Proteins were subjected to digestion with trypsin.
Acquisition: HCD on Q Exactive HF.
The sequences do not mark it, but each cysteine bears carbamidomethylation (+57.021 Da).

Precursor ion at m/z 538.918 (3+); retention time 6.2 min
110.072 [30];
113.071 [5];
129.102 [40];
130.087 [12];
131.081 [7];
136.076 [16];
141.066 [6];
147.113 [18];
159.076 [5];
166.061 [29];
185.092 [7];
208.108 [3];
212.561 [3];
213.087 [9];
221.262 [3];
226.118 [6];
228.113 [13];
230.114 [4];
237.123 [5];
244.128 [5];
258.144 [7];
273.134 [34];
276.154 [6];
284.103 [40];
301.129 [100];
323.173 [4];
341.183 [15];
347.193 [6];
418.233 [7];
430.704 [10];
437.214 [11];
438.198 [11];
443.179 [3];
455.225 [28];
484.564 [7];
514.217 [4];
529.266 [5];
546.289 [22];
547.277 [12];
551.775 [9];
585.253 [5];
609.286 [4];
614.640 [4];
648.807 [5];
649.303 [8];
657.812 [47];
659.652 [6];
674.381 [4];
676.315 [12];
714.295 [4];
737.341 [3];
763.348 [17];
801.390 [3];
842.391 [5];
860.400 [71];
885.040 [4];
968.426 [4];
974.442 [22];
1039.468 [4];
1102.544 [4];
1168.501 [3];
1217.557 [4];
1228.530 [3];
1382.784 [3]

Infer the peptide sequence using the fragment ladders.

Precursor m/z = 538.918, charge = 3+, neutral mass = 1613.732 Da.

From a start of water plus a proton (19.018), the y ions read from the C-terminal end:
y1 147.113: +128.095 = K
y2 276.154: +129.041 = E
y3 347.193: +71.039 = A
y4 418.233: +71.040 = A
y5 547.277: +129.044 = E
y6 676.315: +129.038 = E
y7 763.348: +87.033 = S
y8 860.400: +97.052 = P
y9 974.442: +114.042 = N
y10 1102.544: +128.102 = K
y11 1217.557: +115.013 = D
How far from the last y ion to MH+? 397.18 = a gap that this step does not resolve

From these steps alone: [397.18]DKNPSEEAAEK.

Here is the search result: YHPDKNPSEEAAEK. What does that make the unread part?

- YHP: calculated 397.175, observed 397.18
Its calculated mass is 1613.732 Da, and the precursor gives 1613.732.

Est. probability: 99%
Interpreted peaks: [(110.072, "imm H"), (129.102, "y1-H2O"), (130.087, "y1-NH3"), (136.076, "imm Y"), (147.113, "y1"), (185.092, "internal PS"), (213.087, "internal PD"), (244.128, "internal DK"), (258.144, "y2-H2O"), (273.134, "a2"), (276.154, "y2"), (301.129, "b2"), (341.183, "internal PDK"), (347.193, "y3"), (418.233, "y4"), (430.704, "y8 2+"), (443.179, "internal PSEE"), (455.225, "internal PDKN"), (484.564, "y13 3+"), (514.217, "internal PSEEA"), (529.266, "y5-H2O"), (547.277, "y5"), (551.775, "y10 2+"), (585.253, "internal PSEEAA"), (609.286, "y11 2+"), (648.807, "y12-H2O 2+"), (649.303, "y12-NH3 2+"), (657.812, "y12 2+"), (676.315, "y6"), (737.341, "b6-H2O"), (763.348, "y7"), (842.391, "y8-H2O"), (860.400, "y8"), (974.442, "y9"), (1102.544, "y10"), (1217.557, "y11")]